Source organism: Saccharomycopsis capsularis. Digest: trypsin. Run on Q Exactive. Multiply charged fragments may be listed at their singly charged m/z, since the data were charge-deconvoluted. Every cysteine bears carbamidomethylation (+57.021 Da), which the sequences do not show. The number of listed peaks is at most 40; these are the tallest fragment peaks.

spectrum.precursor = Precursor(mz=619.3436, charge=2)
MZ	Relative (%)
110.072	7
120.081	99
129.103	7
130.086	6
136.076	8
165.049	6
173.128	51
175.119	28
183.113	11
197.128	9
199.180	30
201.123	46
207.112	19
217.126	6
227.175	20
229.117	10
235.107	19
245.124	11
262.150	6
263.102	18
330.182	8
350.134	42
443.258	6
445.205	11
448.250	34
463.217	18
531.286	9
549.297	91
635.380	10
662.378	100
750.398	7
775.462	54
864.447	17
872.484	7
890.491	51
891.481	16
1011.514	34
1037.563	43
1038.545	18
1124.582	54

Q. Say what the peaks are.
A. 175.119 -> y1 +R, 262.150 -> y2 +S, 448.250 -> y4 +SV, 549.297 -> y5 +T, 662.378 -> y6 +L, 775.462 -> y7 +I, 890.491 -> y8 +D, 1037.563 -> y9 +F, 1124.582 -> y10 +S, 201.123 -> b2 +IS, 463.217 -> b4 +FD, 245.124 -> y2-NH3, 531.286 -> y5-H2O, 872.484 -> y8-H2O, 183.113 -> b2-H2O, 330.182 -> b3-H2O, 445.205 -> b4-H2O, 173.128 -> a2, 199.180 -> IL-CO internal, 207.112 -> SF-CO internal, 227.175 -> IL internal, 229.117 -> DI internal, 235.107 -> SF internal, 263.102 -> FD internal, 350.134 -> SFD internal, 120.081 -> immonium F

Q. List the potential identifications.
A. ISFDILTSVSR, probability 99%

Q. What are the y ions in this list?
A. y1, y2, y4, y5, y6, y7, y8, y9 and y10.